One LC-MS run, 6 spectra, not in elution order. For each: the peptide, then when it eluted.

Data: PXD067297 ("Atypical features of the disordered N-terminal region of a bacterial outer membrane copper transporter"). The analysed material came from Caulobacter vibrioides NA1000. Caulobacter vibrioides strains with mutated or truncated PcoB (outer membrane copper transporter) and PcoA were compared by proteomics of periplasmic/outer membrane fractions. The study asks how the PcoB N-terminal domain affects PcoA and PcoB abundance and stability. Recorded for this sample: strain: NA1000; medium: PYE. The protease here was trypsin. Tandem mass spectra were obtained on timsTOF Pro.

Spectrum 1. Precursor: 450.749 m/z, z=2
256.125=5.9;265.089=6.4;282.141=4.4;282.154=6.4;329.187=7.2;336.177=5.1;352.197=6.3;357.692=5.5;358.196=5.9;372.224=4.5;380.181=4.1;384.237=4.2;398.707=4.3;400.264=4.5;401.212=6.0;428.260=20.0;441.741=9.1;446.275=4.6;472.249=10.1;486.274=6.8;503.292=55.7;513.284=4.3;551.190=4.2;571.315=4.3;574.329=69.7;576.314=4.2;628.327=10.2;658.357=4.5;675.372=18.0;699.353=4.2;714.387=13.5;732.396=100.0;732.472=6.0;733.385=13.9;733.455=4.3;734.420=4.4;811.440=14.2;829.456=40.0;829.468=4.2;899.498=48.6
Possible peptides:
1. APGTAGGTLR: almost certain, 99%
Matched peaks:
256.125=5.9 ?;265.089=6.4 ?;282.141=4.4 ?;282.154=6.4 ?;329.187=7.2 y7-H2O^2+;336.177=5.1 ?;352.197=6.3 ?;357.692=5.5 y8-H2O^2+;358.196=5.9 y8-NH3^2+;372.224=4.5 y3-NH3;380.181=4.1 ?;384.237=4.2 ?;398.707=4.3 ?;400.264=4.5 ?;401.212=6.0 ?;428.260=20.0 y4-H2O;441.741=9.1 precursor-H2O^2+;446.275=4.6 y4;472.249=10.1 ?;486.274=6.8 y5-NH3;503.292=55.7 y5;513.284=4.3 ?;551.190=4.2 ?;571.315=4.3 ?;574.329=69.7 y6;576.314=4.2 ?;628.327=10.2 ?;658.357=4.5 y7-NH3;675.372=18.0 y7;699.353=4.2 ?;714.387=13.5 y8-H2O;732.396=100.0 y8;732.472=6.0 ?;733.385=13.9 ?;733.455=4.3 ?;734.420=4.4 ?;811.440=14.2 y9-H2O;829.456=40.0 y9;829.468=4.2 ?;899.498=48.6 ?
Elution time: 12.2 minutes

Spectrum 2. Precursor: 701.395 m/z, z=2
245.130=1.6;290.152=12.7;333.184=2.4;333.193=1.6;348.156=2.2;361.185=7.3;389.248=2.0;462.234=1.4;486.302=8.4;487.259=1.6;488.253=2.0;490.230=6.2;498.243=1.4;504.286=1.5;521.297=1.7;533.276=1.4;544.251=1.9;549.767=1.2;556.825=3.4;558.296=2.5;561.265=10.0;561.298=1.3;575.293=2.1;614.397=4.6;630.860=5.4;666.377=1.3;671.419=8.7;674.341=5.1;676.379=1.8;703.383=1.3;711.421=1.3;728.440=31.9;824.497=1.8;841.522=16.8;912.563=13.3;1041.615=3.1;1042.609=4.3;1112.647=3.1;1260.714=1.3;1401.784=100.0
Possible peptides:
1. AAFAEALGGKPITR: almost certain, 99%
Matched peaks:
245.130=1.6 ?;290.152=12.7 b3;333.184=2.4 ?;333.193=1.6 a4;348.156=2.2 internal FAE;361.185=7.3 b4;389.248=2.0 y3;462.234=1.4 a5;486.302=8.4 y4;487.259=1.6 ?;488.253=2.0 ?;490.230=6.2 b5;498.243=1.4 ?;504.286=1.5 ?;521.297=1.7 y10^2+;533.276=1.4 ?;544.251=1.9 ?;549.767=1.2 ?;556.825=3.4 y11^2+;558.296=2.5 ?;561.265=10.0 b6;561.298=1.3 ?;575.293=2.1 ?;614.397=4.6 y5;630.860=5.4 ?;666.377=1.3 ?;671.419=8.7 y6;674.341=5.1 b7;676.379=1.8 ?;703.383=1.3 ?;711.421=1.3 y7-NH3;728.440=31.9 y7;824.497=1.8 y8-NH3;841.522=16.8 y8;912.563=13.3 y9;1041.615=3.1 y10;1042.609=4.3 ?;1112.647=3.1 y11;1260.714=1.3 ?;1401.784=100.0 precursor
Elution time: 28.7 minutes

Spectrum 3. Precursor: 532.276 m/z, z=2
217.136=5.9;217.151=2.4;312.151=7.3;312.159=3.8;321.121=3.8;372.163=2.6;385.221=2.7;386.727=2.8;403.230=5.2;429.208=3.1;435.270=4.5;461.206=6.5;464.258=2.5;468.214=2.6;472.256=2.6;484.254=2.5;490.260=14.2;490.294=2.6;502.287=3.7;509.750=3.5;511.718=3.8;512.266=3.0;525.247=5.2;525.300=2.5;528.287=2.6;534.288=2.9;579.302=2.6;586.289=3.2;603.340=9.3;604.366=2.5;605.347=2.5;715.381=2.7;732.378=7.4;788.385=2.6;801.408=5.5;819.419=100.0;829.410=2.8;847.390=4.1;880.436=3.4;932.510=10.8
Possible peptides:
1. MISEISLDR: almost certain, 99%
Matched peaks:
217.136=5.9 a2;217.151=2.4 ?;312.151=7.3 ?;312.159=3.8 ?;321.121=3.8 ?;372.163=2.6 ?;385.221=2.7 y3-H2O;386.727=2.8 ?;403.230=5.2 y3;429.208=3.1 ?;435.270=4.5 ?;461.206=6.5 b4;464.258=2.5 ?;468.214=2.6 ?;472.256=2.6 y4-H2O;484.254=2.5 ?;490.260=14.2 y4;490.294=2.6 ?;502.287=3.7 ?;509.750=3.5 ?;511.718=3.8 ?;512.266=3.0 ?;525.247=5.2 ?;525.300=2.5 ?;528.287=2.6 ?;534.288=2.9 ?;579.302=2.6 ?;586.289=3.2 ?;603.340=9.3 y5;604.366=2.5 ?;605.347=2.5 ?;715.381=2.7 ?;732.378=7.4 ?;788.385=2.6 ?;801.408=5.5 y7-H2O;819.419=100.0 y7;829.410=2.8 ?;847.390=4.1 ?;880.436=3.4 ?;932.510=10.8 y8
Elution time: 31.3 minutes

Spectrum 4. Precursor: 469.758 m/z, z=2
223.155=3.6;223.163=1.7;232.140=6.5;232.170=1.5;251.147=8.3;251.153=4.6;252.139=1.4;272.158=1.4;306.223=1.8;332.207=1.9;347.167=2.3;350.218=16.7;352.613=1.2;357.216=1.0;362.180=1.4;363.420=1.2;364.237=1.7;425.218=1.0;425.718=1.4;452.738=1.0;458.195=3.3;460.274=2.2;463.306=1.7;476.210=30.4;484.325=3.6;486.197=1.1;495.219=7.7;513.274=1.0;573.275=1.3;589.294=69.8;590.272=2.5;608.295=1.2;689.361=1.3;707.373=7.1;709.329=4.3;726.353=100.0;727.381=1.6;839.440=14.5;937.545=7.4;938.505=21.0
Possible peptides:
1. VIHIEDGR: almost certain, 99%
Matched peaks:
223.155=3.6 ?;223.163=1.7 ?;232.140=6.5 y2;232.170=1.5 ?;251.147=8.3 ?;251.153=4.6 ?;252.139=1.4 ?;272.158=1.4 ?;306.223=1.8 ?;332.207=1.9 b3-H2O;347.167=2.3 y3;350.218=16.7 b3;352.613=1.2 ?;357.216=1.0 ?;362.180=1.4 ?;363.420=1.2 ?;364.237=1.7 internal IHI;425.218=1.0 ?;425.718=1.4 ?;452.738=1.0 ?;458.195=3.3 y4-H2O;460.274=2.2 ?;463.306=1.7 b4;476.210=30.4 y4;484.325=3.6 ?;486.197=1.1 ?;495.219=7.7 internal HIED;513.274=1.0 ?;573.275=1.3 ?;589.294=69.8 y5;590.272=2.5 ?;608.295=1.2 ?;689.361=1.3 b6-H2O;707.373=7.1 b6;709.329=4.3 y6-NH3;726.353=100.0 y6;727.381=1.6 ?;839.440=14.5 y7;937.545=7.4 ?;938.505=21.0 precursor
Elution time: 15.5 minutes

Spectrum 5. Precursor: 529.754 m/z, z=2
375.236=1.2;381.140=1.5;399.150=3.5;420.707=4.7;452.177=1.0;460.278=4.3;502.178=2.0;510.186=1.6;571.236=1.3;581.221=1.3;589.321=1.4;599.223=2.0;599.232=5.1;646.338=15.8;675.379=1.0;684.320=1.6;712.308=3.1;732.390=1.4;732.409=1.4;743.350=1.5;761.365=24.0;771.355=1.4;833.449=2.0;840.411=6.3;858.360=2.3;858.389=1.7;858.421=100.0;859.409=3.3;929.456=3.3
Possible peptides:
1. EAPDGEEALK: almost certain, 99%
Matched peaks:
375.236=1.2 ?;381.140=1.5 ?;399.150=3.5 internal PDGE;420.707=4.7 y8-H2O^2+;452.177=1.0 b5-H2O;460.278=4.3 y4;502.178=2.0 ?;510.186=1.6 ?;571.236=1.3 a6;581.221=1.3 b6-H2O;589.321=1.4 y5;599.223=2.0 ?;599.232=5.1 b6;646.338=15.8 y6;675.379=1.0 ?;684.320=1.6 ?;712.308=3.1 ?;732.390=1.4 ?;732.409=1.4 ?;743.350=1.5 y7-H2O;761.365=24.0 y7;771.355=1.4 ?;833.449=2.0 ?;840.411=6.3 y8-H2O;858.360=2.3 ?;858.389=1.7 ?;858.421=100.0 y8;859.409=3.3 ?;929.456=3.3 y9
Elution time: 15.3 minutes

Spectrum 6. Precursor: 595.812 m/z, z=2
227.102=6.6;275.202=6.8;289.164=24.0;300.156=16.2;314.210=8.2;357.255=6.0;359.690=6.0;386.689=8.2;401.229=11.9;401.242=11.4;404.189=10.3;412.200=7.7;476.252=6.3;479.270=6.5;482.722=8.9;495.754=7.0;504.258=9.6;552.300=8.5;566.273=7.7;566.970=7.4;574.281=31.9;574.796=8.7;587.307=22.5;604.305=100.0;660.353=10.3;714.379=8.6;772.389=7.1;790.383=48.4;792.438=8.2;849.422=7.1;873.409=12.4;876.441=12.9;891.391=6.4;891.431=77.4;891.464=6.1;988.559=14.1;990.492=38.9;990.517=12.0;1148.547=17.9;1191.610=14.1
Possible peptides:
1. SLVTWTVDNR: almost certain, 99%
Matched peaks:
227.102=6.6 ?;275.202=6.8 ?;289.164=24.0 y2;300.156=16.2 ?;314.210=8.2 internal LVT;357.255=6.0 ?;359.690=6.0 ?;386.689=8.2 y6-H2O^2+;401.229=11.9 ?;401.242=11.4 b4;404.189=10.3 y3;412.200=7.7 ?;476.252=6.3 ?;479.270=6.5 ?;482.722=8.9 ?;495.754=7.0 y8^2+;504.258=9.6 ?;552.300=8.5 y9^2+;566.273=7.7 ?;566.970=7.4 ?;574.281=31.9 ?;574.796=8.7 ?;587.307=22.5 b5;604.305=100.0 y5;660.353=10.3 ?;714.379=8.6 ?;772.389=7.1 y6-H2O;790.383=48.4 y6;792.438=8.2 ?;849.422=7.1 ?;873.409=12.4 y7-H2O;876.441=12.9 ?;891.391=6.4 ?;891.431=77.4 y7;891.464=6.1 ?;988.559=14.1 ?;990.492=38.9 y8;990.517=12.0 ?;1148.547=17.9 ?;1191.610=14.1 ?
Elution time: 35.2 minutes